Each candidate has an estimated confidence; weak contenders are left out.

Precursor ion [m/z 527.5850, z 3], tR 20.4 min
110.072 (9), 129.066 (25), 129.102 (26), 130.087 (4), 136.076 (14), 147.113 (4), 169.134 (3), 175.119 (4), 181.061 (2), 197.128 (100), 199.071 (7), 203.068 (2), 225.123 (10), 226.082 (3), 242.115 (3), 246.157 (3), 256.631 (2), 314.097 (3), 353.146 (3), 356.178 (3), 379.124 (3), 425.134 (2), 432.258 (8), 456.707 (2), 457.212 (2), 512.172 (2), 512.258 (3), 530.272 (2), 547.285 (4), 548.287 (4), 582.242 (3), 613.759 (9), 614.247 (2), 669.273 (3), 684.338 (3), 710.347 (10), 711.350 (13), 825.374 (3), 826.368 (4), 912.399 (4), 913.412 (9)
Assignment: LKM[Oxidation]DTEYTAHEAR - 90%
Modified residues: oxidation on M3
Elemental formula: C66H105N19O24S
Theoretical neutral mass: 1579.7301 Da
Backbone bonds with an ion: 4 of 12
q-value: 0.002
Neutral mass: 1579.733 Da
Identified fragments:
mz,ion
110.072,H immonium
136.076,Y immonium
175.119,y1
246.157,y2
256.631,y4++
512.258,y4
684.338,y6

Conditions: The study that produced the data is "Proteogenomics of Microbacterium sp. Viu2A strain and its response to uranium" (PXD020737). Taxon: Microbacterium sp. Shotgun proteomics of the bacterium Microbacterium sp. Viu2A exposed to 10 µM uranyl nitrate versus an unexposed control. Cells were sampled 30 min, 4 h and 24 h after exposure, and proteins were identified against a database derived from the strain's complete genome. Proteins separated briefly by SDS-PAGE, excised as polyacrylamide bands, trypsin-digested; peptides analysed by nanoLC-MS/MS on a Q Exactive HF with a 180-min gradient. The proteins underwent trypsin digestion. MS instrument: Q Exactive HF.